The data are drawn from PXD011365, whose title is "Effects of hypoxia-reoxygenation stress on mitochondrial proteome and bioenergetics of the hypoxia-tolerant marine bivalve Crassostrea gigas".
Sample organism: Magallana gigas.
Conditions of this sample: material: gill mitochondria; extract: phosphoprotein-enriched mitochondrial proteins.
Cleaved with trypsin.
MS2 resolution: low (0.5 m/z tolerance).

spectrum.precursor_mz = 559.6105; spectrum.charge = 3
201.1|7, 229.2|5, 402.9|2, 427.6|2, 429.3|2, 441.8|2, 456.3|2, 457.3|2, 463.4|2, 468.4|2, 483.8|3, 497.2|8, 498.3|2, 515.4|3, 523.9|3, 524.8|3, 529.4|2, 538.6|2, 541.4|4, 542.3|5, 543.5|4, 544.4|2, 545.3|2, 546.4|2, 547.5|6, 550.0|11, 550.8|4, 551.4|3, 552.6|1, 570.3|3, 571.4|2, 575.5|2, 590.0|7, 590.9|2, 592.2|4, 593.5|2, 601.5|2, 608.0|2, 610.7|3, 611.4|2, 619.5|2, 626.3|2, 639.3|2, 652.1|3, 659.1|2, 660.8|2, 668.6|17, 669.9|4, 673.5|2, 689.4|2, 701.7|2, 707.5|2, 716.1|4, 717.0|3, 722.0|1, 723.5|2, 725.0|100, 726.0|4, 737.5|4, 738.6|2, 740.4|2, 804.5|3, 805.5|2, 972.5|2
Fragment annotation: 592.2 = y5, 668.6 = y12^2, 725.0 = y13^2 +L, 229.2 = b2 +DI, 673.5 = b12^2, 201.1 = a2
Call: DILDANSKDIEMANK
Match confidence: 99%
Modifications: none; Monoisotopic mass: 1675.8087 Da; Precursor mass error: +0.6 ppm; Bond coverage: 4 of 14; Observed mass: 1675.810 Da